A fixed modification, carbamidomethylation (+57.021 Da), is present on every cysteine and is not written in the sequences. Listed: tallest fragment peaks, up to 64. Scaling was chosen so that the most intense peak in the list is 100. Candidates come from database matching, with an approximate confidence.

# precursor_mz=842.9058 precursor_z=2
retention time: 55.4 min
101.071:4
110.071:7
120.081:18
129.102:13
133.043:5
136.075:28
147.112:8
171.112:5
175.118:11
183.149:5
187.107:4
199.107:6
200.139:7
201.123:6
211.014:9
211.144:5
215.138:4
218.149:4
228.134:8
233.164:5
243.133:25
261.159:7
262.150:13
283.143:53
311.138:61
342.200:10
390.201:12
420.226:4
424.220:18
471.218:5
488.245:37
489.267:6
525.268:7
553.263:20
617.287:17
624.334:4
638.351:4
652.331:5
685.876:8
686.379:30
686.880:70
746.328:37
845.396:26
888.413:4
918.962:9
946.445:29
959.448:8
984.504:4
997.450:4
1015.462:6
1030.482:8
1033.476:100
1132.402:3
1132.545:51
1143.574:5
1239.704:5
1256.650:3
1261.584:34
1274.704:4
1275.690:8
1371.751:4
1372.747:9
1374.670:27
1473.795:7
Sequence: YFLEVSTVEEPESR, very strong
Modifications: none
Calculated mass: 1683.7992 Da
Matched intensity: 70%
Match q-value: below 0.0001
Protein match: Ras GTPase-activating-like protein IQGAP1 isoform X1 (LOC116297454, A0A6P8IA18)
Observed mass: 1683.797 Da
Fragment matches: 175.118 y1 +R, 262.150 y2 +S, 488.245 y4 +PE, 617.287 y5 +E, 746.328 y6 +E, 845.396 y7 +V, 946.445 y8 +T, 1033.476 y9 +S, 1132.545 y10 +V, 1261.584 y11 +E, 1374.670 y12 +L, 311.138 b2 +YF, 424.220 b3 +L, 553.263 b4 +E, 652.331 b5 +V, 471.218 y4-NH3, 1015.462 y9-H2O, 283.143 a2, 525.268 a4, 624.334 a5, 187.107 int VS, 201.123 int TV, 215.138 int LE-CO, 233.164 int FL-CO, 243.133 int LE, 261.159 int FL, 342.200 int LEV, 390.201 int FLE, 489.267 int FLEV, 120.081 Imm-F, 136.075 Imm-Y

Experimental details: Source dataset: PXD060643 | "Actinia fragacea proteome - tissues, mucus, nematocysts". Organism(s): Actinia fragacea. Experimental condition: material: nematocysts; extract: SDT buffer protein extract, trypsin digest. Protease: trypsin. Spectrometer: Q Exactive HF.